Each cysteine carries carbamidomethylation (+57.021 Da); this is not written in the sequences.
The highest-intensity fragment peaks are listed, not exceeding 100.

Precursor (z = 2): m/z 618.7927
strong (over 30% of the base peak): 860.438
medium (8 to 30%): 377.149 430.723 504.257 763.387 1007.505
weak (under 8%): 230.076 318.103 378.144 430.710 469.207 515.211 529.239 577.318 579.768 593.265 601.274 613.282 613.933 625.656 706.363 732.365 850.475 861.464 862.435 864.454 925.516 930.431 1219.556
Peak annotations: {"b2": 230.076, "b3": 377.149, "y8²⁺": 430.723, "y9²⁺": 504.257, "y5": 577.318, "int. PGETEV": 613.282, "y6": 706.363, "y7": 763.387, "y8": 860.438, "y9": 1007.505}
Sequences that fit:
- NDFPGETEVTK (prob. 99%)
PTMs: none | Elemental formula: C53H81N13O21 | Calculated monoisotopic mass: 1235.5670 Da | Mass error: +3.1 ppm | Bond coverage: 5 of 10 | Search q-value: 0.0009 | Protein: Phage protein (A0A6M4B773) | Location: 86-96 | Neutral mass: 1235.571 Da

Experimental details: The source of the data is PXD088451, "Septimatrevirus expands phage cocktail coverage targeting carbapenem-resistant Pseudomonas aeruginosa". The protease here was trypsin. Mass spectrometer: timsTOF HT.